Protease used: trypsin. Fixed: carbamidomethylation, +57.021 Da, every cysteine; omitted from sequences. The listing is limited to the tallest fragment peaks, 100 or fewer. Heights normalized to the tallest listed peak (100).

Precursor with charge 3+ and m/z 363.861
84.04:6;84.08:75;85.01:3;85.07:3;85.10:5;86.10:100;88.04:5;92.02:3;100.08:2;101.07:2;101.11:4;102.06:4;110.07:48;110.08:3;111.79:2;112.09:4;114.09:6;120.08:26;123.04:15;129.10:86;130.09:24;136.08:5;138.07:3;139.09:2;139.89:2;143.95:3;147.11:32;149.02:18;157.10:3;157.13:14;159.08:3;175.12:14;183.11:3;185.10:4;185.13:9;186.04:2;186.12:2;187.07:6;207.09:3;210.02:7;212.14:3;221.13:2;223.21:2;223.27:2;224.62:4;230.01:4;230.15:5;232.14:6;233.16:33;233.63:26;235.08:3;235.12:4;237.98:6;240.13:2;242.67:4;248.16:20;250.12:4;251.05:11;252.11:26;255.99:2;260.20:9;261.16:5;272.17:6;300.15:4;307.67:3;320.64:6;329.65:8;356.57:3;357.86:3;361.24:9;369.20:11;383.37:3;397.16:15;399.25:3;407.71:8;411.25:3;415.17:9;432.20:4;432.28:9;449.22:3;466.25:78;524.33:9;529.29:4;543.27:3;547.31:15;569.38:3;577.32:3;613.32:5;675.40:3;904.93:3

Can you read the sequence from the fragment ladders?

A precursor at m/z 363.861 with charge 3+ means a neutral mass of 1088.561 Da.

y series (read from the C-terminus; start 19.018, water plus a proton):
y1 147.11: +128.09 = K
y2 248.16: +101.05 = T
y3 361.24: +113.08 = L/I
y4 432.28: +71.04 = A
y5 547.31: +115.03 = D
y6 675.40: +128.09 = K
From the last y ion to the whole peptide (MH+): 414.17 = an unassigned stretch

b ladder from the N-terminus, baseline proton = 1.007:
b2 252.11: +251.10 = a gap that may be H + N (this step gives no order)
b3 415.17: +163.06 = Y
b4 543.27: +128.10 = K

What the steps support is [251.10]YKDALTK; they leave the rest open. Leu and Ile weigh the same, so both are written L.

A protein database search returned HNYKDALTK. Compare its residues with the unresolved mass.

- HN: calculated 251.102, observed 251.10
Total: 1088.561 Da calculated, 1088.561 Da from the precursor.

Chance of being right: 0.99
What each peak is:
y1	147.11
y2	248.16
y3	361.24
y4	432.28
y5	547.31
y6	675.40
b2	252.11
b3	415.17
b4	543.27
b5^2+	329.65
y1-H2O	129.10
y1-NH3	130.09
y2-H2O	230.15
y5-H2O	529.29
b2-NH3	235.08
b3-H2O	397.16
b5-H2O^2+	320.64
precursor-H2O^3+	357.86
DAL internal	300.15
imm. K-NH3	84.08
imm. L/I	86.10
imm. D	88.04
imm. K	101.11
imm. H	110.07
imm. Y	136.08